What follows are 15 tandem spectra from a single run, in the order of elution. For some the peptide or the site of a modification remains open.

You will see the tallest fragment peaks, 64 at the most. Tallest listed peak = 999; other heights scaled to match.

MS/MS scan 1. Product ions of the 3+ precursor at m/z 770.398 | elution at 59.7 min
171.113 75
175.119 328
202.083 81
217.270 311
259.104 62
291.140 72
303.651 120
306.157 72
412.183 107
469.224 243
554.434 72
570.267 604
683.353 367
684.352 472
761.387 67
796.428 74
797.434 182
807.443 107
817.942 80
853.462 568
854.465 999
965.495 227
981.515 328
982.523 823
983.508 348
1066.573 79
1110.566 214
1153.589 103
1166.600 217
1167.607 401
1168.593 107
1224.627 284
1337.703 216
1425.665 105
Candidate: none found

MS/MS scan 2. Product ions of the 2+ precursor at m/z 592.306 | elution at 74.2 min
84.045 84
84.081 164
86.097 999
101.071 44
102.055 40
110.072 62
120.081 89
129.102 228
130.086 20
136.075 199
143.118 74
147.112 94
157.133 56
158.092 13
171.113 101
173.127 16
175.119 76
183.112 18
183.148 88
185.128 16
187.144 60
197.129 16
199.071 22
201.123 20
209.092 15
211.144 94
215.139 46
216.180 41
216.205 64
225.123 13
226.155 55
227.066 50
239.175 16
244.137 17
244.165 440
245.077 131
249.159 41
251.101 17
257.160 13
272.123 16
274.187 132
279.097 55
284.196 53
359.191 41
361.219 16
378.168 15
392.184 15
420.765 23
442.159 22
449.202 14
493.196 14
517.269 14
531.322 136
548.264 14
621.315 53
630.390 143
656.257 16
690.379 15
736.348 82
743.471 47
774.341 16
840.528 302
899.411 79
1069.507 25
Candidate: not identified

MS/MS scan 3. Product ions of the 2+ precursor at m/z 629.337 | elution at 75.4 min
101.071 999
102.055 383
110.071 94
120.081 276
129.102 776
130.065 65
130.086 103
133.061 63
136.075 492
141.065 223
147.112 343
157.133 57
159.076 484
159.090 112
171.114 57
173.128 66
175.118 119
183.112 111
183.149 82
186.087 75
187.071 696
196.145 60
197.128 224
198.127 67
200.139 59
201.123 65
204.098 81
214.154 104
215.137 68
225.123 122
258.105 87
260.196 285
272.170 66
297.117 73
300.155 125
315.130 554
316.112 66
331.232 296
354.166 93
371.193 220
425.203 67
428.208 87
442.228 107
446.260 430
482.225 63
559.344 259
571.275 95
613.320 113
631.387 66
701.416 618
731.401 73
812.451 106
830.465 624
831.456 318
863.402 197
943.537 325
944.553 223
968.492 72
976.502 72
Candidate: no peptide assigned

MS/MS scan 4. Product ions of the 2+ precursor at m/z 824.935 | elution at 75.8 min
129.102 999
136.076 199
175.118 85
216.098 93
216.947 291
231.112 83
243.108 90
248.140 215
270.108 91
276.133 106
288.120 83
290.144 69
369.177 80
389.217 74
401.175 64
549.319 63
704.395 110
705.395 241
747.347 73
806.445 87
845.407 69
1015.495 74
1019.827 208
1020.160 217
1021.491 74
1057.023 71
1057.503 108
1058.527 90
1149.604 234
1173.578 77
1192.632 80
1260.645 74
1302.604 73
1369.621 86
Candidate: KM[Oxidation]LKIMIYGYMNK
Reliability: 30%
Alternative assignments: other (70%)
Fragment annotation: y1-H2O 129.102; immonium Y 136.076; a2 248.140; b2 276.133; b3 389.217; y10 1260.645

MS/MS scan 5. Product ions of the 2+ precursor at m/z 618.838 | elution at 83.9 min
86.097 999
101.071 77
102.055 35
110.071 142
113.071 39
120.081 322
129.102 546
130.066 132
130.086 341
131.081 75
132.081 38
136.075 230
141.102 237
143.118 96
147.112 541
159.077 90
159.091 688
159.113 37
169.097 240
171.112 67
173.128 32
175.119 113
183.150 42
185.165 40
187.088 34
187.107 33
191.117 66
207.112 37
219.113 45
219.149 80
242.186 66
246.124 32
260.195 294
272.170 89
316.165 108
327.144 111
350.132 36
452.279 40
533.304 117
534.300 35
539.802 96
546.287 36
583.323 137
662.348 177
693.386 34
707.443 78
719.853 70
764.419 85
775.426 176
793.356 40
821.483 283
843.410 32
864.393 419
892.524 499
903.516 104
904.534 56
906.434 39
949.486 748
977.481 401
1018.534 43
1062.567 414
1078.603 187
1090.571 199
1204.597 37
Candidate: no reliable match

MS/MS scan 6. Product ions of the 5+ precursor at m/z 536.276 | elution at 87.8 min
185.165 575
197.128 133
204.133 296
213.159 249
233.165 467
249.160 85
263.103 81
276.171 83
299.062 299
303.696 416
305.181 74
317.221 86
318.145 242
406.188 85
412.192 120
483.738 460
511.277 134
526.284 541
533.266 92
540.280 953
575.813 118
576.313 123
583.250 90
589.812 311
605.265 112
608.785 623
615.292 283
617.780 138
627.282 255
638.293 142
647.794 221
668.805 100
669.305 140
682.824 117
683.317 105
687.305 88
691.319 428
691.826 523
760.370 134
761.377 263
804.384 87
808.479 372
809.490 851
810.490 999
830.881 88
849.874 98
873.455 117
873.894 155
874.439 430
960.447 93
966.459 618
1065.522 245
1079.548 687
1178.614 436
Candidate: unknown

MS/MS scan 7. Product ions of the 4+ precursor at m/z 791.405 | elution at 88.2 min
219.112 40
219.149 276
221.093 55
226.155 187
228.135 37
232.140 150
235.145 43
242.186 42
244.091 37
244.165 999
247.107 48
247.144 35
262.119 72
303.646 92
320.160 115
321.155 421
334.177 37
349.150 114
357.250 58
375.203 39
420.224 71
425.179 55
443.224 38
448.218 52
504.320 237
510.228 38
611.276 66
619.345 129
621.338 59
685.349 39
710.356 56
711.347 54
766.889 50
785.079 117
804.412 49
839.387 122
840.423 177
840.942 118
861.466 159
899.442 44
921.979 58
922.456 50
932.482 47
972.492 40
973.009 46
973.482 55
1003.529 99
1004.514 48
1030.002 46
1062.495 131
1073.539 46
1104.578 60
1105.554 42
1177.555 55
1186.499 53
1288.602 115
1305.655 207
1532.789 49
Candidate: no confident match
Part of the spectrum fits: GAGYVLKDQATNTYFNISDNKEINFLPK (4+), giving y2 244.165; b4 349.150; y3 357.250; b5 448.218; y4 504.320; b9 932.482

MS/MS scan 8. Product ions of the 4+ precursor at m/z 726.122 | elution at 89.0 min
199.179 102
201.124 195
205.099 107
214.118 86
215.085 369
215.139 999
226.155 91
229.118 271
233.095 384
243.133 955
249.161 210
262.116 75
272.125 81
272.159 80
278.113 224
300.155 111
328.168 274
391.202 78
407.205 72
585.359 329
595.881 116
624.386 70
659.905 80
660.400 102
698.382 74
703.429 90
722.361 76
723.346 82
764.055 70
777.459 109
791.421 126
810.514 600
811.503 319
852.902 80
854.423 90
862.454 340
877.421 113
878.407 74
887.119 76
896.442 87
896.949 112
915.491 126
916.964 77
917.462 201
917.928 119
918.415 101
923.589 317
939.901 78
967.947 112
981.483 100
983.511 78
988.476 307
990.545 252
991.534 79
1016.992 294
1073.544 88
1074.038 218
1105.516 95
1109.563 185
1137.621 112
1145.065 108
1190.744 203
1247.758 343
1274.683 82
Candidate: no reliable match

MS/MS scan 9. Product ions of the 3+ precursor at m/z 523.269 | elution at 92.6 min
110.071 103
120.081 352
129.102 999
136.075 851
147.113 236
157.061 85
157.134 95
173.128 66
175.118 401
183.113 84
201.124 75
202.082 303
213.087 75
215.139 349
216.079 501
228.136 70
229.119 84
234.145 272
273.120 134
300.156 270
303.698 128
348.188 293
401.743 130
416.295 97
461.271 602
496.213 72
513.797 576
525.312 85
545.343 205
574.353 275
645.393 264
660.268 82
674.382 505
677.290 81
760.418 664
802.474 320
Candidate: unknown

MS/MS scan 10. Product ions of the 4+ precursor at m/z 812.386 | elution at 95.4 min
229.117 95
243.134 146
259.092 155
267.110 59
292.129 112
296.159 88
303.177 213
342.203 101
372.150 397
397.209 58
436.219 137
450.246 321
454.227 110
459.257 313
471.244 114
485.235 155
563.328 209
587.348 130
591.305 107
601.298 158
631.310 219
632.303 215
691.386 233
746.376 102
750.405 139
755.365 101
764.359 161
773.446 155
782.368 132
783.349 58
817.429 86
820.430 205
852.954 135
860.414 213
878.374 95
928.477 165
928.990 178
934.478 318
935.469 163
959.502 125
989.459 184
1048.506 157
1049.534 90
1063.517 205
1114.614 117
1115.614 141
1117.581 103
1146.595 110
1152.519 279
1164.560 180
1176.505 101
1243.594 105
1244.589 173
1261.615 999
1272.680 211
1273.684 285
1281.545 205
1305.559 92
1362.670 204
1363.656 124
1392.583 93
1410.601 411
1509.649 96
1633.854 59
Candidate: no confident match

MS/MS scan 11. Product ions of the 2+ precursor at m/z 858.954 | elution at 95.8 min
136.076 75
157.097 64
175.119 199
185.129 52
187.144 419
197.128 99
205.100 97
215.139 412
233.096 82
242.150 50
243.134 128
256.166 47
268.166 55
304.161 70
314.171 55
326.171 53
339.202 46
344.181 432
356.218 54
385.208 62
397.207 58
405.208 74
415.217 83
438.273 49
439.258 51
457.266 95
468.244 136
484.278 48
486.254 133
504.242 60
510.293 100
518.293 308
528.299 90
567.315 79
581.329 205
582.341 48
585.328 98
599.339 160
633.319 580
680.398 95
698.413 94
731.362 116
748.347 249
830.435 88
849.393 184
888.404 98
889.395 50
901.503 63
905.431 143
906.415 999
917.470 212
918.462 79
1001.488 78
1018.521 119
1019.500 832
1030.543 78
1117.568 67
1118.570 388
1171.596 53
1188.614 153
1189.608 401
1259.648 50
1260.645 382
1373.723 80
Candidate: unassigned

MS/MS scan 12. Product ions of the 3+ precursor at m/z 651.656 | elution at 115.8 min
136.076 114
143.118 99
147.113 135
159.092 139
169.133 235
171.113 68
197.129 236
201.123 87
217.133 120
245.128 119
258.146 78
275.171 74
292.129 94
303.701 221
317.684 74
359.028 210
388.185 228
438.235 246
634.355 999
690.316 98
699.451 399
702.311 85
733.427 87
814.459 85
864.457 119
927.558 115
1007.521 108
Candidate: none found

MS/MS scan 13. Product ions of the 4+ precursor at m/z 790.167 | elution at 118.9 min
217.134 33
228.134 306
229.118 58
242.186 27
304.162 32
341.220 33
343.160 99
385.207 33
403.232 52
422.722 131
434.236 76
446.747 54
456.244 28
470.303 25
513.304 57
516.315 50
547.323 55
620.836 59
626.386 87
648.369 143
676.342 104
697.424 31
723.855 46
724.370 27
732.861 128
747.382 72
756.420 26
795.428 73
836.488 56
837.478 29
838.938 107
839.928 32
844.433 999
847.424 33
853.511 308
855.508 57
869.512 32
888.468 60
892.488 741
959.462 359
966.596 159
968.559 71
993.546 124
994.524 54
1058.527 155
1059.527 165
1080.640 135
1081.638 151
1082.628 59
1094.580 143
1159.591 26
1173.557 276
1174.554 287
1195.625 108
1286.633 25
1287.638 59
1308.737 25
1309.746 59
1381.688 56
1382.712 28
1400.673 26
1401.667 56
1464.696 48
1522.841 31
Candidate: not identified
Part of the spectrum fits: LNLKLDGVINIDVDPAC[Carbamidomethyl]LVER (3+), giving b2 228.134; y2 304.162; b3 341.220; y3 403.232; y4 516.315; y5 676.342; b6 697.424; y6 747.382; y7 844.433; b8 853.511; y8 959.462; b9 966.596; y9 1058.527; b10 1080.640; y10 1173.557; y11 1286.633; b14 1522.841

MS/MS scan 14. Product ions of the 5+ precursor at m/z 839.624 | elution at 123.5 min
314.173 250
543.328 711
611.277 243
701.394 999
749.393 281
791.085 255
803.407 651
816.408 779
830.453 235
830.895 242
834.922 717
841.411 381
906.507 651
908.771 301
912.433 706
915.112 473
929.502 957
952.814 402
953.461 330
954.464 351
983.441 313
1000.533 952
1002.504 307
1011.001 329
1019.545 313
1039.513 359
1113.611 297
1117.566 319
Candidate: unknown

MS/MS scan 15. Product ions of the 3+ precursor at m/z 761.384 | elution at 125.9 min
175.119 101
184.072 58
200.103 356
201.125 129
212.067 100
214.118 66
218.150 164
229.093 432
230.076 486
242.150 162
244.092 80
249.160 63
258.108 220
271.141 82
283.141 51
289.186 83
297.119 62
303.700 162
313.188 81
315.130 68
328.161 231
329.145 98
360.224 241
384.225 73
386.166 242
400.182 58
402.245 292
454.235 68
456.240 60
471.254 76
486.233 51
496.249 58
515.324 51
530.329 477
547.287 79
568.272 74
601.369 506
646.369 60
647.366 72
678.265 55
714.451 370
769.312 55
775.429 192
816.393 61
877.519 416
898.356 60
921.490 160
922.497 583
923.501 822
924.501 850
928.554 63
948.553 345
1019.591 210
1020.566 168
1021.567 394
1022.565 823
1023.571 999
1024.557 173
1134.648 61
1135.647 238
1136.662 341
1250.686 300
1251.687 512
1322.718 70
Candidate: unidentified
Part of the spectrum fits: NNVASVTFADNEAAYLAGIAAAK (3+), giving y2 218.150; b2 229.093; y3 289.186; b3 328.161; y4 360.224; b5 486.233; y6 530.329; y7 601.369; y8 714.451; y9 877.519; y10 948.553; y11 1019.591

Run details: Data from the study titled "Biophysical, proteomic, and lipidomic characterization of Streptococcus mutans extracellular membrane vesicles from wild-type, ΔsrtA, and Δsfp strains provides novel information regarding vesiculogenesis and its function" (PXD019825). The analysed material came from Streptococcus mutans serotype C. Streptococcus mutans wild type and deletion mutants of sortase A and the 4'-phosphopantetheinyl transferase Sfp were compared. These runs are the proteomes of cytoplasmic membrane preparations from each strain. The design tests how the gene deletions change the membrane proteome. Conditions of this sample: material: cytoplasmic membrane; medium: Terleckyj defined medium; genotype: srtA deletion. The digestion used trypsin. Data acquired on Q Exactive HF.